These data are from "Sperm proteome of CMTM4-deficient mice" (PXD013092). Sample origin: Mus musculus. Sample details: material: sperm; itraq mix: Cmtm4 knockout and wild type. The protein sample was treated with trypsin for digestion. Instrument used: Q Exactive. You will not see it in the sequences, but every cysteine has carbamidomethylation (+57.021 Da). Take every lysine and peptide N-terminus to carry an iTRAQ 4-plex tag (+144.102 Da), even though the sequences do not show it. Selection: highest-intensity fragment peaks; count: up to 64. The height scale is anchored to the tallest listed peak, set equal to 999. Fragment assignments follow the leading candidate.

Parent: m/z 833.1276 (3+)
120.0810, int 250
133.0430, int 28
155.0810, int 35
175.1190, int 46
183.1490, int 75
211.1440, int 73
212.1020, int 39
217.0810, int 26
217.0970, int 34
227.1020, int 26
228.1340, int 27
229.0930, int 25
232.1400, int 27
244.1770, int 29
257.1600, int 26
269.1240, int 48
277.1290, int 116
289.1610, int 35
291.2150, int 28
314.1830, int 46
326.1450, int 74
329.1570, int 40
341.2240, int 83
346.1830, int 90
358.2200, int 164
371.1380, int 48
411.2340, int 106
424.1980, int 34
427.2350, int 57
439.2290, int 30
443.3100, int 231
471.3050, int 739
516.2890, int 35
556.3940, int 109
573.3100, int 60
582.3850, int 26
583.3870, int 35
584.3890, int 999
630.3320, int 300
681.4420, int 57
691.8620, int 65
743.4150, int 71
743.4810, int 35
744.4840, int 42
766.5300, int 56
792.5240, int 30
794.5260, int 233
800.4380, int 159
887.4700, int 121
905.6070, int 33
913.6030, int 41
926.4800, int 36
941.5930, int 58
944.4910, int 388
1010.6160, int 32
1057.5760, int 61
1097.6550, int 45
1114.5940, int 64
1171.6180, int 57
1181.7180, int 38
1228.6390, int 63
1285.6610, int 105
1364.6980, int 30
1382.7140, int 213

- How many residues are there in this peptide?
  Its length is 28 residues.

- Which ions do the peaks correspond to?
  584.3890 = b5 | 471.3050 = b4 | 944.4910 = y12 | 630.3320 = y8 | 120.0810 = imm F | 794.5260 = b7 | 443.3100 = a4 | 1382.7140 = y18 | 358.2200 = b3 | 800.4380 = y10 | 887.4700 = y11 | 556.3940 = a5 | 1285.6610 = y17 | 346.1830 = y4 | 183.1490 = LP-CO internal | 326.1450 = PGGGG internal | 211.1440 = LP internal | 743.4150 = y9 | 691.8620 = y18²⁺ | 1114.5940 = y14 | 1228.6390 = y16 | 1057.5760 = y13 | 573.3100 = y7 | 941.5930 = b8 | 1171.6180 = y15 | 681.4420 = b6 | 766.5300 = a7 | 269.1240 = PGGG internal | 175.1190 = y1 | 1097.6550 = b10-H2O | 913.6030 = a8 | 329.1570 = y4-NH3 | 212.1020 = PGG internal | 926.4800 = y12-H2O | 516.2890 = y6 | 155.0810 = PG internal | 289.1610 = y3 | 1010.6160 = b9-H2O | 1364.6980 = y18-H2O | 439.2290 = PGGGGL internal | 244.1770 = b1 | 228.1340 = GGL internal | 232.1400 = y2 | 229.0930 = GGGG internal

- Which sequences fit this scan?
  VGGLLPLFSSPGGGGLGSGLGGGLGGGR 0.99

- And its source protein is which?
  Mannosyl-oligosaccharide 1,2-alpha-mannosidase IA (Man1a1, P45700), residues 3 to 30 (not unique: other genes encoding it, 1).

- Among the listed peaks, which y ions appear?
  y1, y2, y3, y4, y6, y7, y8, y9, y10, y11, y12, y13, y14, y15, y16, y17 and y18.